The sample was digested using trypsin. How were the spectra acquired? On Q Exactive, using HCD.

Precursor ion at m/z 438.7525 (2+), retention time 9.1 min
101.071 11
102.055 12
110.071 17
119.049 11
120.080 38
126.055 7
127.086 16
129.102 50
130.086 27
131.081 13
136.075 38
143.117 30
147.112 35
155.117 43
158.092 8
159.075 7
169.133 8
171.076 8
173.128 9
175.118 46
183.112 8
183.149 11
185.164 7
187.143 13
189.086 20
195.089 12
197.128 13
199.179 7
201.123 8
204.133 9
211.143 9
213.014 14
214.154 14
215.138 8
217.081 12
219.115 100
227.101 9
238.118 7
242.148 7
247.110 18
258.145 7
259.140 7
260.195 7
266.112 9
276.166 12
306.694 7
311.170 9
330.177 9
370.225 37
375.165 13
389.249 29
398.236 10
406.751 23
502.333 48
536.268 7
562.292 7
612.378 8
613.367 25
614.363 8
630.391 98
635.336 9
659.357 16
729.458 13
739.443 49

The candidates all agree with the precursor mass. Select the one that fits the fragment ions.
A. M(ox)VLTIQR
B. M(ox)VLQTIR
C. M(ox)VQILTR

C, i.e. M(ox)VQILTR. A count of matched b and y ions gives 4 for A, 5 for B and 8 for C.

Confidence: 99%
Ions assigned: imm. Q 101.071, y1-NH3 158.092, y1 175.118, b2-CH4SO 183.112, a2 219.115, b2 247.110, y2-NH3 259.140, y2 276.166, y5-H2O²⁺ 306.694, b3-CH4SO 311.170, b3 375.165, y3 389.249, parent-CH4SO²⁺ 406.751, y4 502.333, y5-H2O 612.378, y5-NH3 613.367, y5 630.391, y6 729.458